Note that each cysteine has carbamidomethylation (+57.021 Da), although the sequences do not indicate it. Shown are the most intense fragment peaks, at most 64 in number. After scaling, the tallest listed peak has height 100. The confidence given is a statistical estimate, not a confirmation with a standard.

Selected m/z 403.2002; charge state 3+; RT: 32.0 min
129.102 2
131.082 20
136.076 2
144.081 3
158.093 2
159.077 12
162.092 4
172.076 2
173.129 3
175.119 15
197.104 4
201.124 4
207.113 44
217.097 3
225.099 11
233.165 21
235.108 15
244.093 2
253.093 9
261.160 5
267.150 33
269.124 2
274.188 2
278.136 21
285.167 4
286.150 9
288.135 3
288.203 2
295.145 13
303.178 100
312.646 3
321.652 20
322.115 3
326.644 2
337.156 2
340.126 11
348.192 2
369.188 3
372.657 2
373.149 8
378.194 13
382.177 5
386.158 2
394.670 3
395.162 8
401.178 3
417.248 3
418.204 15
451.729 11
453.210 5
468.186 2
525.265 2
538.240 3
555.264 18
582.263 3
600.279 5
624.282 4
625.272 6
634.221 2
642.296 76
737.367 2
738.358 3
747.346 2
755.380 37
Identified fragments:
| m/z | ion |
|---|---|
| 175.12 | y1 +R |
| 303.18 | y2 +Q |
| 418.20 | y3 +D |
| 555.26 | y4 +H |
| 278.14 | y4(2+) |
| 642.30 | y5 +S |
| 321.65 | y5(2+) |
| 755.38 | y6 +L |
| 378.19 | y6(2+) |
| 451.73 | y7(2+) +F |
| 525.27 | y8(2+) +F |
| 159.08 | b2 +AS |
| 453.21 | b4 +FF |
| 158.09 | y1-17 |
| 285.17 | y2-18 |
| 286.15 | y2-17 |
| 401.18 | y3-17 |
| 538.24 | y4-17 |
| 624.28 | y5-18 |
| 625.27 | y5-17 |
| 312.65 | y5-18(2+) |
| 737.37 | y6-18 |
| 738.36 | y6-17 |
| 369.19 | y6-18(2+) |
| 288.14 | b3-18 |
| 131.08 | a2 |
| 173.13 | int(LS-28) |
| 197.10 | int(SH-28) |
| 201.12 | int(LS) |
| 207.11 | int(SF-28) |
| 217.10 | int(SF-18) |
| 225.10 | int(SH) |
| 233.17 | int(FL-28) |
| 235.11 | int(SF) |
| 244.09 | int(DQ) |
| 253.09 | int(HD) |
| 261.16 | int(FL) |
| 267.15 | int(FF-28) |
| 295.15 | int(FF) |
| 322.12 | int(SHD-18) |
| 340.13 | int(SHD) |
| 348.19 | int(FLS) |
| 382.18 | int(SFF) |
| 468.19 | int(SHDQ) |
Sequences that fit:
1) ASFFLSHDQR, very strong
PTMs: none; Monoisotopic mass: 1206.5782 Da; Mass error: +0.5 ppm; Intensity explained: 91%; Bonds covered: 8 of 9; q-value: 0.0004; Source protein: Phosphatidylinositol 4-phosphate 5-kinase-like protein 1 (PIP5KL1, Q5T9C9); Location: 140-149; Protein's organism: Homo sapiens; Measured neutral mass: 1206.579 Da

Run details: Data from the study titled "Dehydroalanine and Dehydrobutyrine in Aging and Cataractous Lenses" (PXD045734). The sample material stems from Homo sapiens. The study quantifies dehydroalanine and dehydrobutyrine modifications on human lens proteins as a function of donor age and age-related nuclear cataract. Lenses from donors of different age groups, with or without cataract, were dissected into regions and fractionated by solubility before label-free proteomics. Sample conditions: material: lens fiber cells; extract: urea-insoluble fraction. The sample was digested using trypsin. MS2 spectra: HCD, acquired on Q Exactive.